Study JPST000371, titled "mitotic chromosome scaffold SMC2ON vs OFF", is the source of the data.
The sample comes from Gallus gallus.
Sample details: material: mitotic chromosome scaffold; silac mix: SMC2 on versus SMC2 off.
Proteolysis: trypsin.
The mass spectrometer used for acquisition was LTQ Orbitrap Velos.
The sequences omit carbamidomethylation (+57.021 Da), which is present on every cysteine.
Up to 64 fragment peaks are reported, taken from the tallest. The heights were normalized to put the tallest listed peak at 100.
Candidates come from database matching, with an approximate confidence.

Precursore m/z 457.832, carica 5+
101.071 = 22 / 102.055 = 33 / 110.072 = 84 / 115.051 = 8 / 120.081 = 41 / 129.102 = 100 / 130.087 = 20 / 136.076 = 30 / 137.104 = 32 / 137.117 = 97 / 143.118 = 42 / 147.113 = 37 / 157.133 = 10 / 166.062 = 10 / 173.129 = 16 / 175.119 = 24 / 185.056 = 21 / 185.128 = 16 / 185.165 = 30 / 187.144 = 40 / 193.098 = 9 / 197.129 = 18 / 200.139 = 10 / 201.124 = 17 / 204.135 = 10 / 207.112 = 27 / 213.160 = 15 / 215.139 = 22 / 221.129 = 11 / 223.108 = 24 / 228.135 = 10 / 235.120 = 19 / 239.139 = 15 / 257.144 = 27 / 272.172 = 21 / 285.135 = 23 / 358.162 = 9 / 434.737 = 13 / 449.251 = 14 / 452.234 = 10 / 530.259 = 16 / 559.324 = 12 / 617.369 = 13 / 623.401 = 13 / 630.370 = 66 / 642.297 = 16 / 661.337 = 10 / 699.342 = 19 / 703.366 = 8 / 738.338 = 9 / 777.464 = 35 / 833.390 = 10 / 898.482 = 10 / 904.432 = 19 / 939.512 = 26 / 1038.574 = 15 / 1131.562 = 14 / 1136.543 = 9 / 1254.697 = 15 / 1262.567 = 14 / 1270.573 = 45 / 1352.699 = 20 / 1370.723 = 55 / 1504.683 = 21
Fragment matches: 185.128 [y1], 661.337 [y6], 1270.573 [y11], 1504.683 [y13], 213.160 [b2], 185.165 [a2], 101.071 [imm(Q)], 110.072 [imm(H)]
Best match: LVVGGGQAVPHPCQSHGGPQHR[Label:13C(6)15N(4)]
Match probability: 60%
Alternatives: nothing close
Precursor neutral mass: 2284.124 Da